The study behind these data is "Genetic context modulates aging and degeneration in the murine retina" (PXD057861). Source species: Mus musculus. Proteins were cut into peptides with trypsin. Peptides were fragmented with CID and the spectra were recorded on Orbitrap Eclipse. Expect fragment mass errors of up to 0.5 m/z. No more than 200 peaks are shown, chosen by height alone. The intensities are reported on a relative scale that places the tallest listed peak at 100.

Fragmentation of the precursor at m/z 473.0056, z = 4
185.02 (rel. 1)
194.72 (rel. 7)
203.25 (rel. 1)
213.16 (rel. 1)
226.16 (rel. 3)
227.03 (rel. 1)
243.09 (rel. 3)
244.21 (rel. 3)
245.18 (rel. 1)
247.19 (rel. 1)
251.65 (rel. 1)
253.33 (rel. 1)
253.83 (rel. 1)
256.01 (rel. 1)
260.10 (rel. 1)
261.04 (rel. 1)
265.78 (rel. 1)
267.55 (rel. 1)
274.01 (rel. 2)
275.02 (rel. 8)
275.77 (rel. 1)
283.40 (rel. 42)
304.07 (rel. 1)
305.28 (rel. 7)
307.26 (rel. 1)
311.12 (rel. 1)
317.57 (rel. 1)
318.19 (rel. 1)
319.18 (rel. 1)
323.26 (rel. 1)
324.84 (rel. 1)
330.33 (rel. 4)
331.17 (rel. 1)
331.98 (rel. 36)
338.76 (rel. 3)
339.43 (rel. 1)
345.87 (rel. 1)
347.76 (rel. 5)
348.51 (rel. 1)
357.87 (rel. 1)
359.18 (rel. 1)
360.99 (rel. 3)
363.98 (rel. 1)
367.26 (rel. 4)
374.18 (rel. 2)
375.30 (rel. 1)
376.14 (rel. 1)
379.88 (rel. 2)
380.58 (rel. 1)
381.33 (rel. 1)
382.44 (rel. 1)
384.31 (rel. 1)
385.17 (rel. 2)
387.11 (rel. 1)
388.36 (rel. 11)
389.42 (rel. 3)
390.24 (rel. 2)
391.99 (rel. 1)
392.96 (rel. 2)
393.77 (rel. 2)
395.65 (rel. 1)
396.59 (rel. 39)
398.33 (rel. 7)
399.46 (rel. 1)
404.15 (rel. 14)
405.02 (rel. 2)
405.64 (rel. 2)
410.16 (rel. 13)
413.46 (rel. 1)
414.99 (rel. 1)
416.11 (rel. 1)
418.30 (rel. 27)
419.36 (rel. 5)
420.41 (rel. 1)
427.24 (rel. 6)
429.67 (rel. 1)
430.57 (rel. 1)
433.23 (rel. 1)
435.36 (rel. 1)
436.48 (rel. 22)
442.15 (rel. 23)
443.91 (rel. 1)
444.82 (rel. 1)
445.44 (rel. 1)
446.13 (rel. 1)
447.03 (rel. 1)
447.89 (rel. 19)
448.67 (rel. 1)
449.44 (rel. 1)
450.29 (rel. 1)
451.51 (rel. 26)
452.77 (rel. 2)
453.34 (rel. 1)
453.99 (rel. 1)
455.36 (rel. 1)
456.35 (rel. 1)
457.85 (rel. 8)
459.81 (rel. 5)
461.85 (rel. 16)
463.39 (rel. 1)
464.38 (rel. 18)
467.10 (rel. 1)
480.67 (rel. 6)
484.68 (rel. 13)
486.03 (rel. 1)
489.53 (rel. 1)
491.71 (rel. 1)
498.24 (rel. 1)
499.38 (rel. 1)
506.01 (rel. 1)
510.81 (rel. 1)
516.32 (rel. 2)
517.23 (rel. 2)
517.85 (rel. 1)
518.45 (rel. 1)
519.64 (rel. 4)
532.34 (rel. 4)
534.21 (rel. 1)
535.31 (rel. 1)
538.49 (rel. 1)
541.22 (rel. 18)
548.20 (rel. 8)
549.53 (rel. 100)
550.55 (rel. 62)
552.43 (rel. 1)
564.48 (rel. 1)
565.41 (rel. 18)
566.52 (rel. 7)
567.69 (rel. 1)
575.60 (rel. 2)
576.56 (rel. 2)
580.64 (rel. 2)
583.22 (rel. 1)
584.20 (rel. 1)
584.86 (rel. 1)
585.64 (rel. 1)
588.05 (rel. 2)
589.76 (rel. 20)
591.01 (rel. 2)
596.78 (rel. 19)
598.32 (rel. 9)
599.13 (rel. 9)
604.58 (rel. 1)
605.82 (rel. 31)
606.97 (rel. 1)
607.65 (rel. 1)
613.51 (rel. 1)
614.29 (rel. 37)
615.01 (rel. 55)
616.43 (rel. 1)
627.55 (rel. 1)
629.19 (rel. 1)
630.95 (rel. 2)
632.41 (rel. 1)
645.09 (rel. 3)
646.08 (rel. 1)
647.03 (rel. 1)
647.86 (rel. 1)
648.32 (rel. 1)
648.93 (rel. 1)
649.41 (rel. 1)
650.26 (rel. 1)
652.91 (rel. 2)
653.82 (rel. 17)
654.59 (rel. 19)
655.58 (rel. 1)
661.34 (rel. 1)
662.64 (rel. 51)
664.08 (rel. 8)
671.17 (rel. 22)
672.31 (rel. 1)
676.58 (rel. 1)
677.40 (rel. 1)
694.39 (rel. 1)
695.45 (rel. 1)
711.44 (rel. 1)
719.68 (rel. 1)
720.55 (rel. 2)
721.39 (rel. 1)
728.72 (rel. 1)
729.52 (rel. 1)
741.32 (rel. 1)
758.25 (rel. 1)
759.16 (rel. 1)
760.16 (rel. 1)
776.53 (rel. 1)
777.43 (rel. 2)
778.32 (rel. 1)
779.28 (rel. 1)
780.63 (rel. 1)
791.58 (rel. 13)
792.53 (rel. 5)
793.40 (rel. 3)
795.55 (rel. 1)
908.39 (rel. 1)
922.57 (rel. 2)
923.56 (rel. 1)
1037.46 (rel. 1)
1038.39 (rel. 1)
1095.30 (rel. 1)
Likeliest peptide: (tmtpro)-LMIEMDGTENK(tmtpro) 99%
Modifications: a TMTpro tag on the N-terminus and a TMTpro tag on K11; Molecular formula: C68[13C]14H139N15[15N]4O26S2; Calculated monoisotopic mass: 1887.9931 Da; Bonds covered: 8 of 10; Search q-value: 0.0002; Order not shown by the fragments: L1-M2, G7-T8
Interpreted peaks:
ion	m/z
y1 +K(tmtpro)	451.51
y2 +N	565.41
y2²⁺	283.40
y6²⁺	484.68
y8²⁺ +EM	614.29
y9²⁺ +I	671.17
b2 +(tmtpro)-LM	549.53
b3 +I	662.64
b3²⁺	331.98
b4 +E	791.58
b4²⁺	396.59
b5²⁺ +M	461.85
b6²⁺ +D	519.64
b8²⁺ +GT	598.32
y2 iso1	566.52
b4 iso1	792.53